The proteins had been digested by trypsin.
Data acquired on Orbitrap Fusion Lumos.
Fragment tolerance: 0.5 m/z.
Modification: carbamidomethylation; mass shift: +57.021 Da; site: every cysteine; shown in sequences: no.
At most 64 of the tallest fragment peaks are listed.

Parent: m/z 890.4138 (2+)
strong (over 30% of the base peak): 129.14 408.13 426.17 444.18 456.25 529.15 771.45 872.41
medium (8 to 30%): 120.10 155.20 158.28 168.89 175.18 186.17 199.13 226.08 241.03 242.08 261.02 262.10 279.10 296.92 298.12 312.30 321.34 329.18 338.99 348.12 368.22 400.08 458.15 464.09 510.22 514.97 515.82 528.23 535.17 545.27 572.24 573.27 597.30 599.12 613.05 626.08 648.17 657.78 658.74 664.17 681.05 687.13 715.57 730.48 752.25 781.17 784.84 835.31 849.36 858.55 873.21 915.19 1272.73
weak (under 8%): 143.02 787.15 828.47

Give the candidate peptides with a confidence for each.
* (pyro)-QGKFEAAETLEEAAM(ox)R (high)

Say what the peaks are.
120.10 imm. F; 168.89 b2; 175.18 y1; 279.10 b3-H2O; 296.92 b3; 426.17 b4-H2O; 444.18 b4; 464.09 y4; 545.27 a5; 573.27 b5; 835.31 y7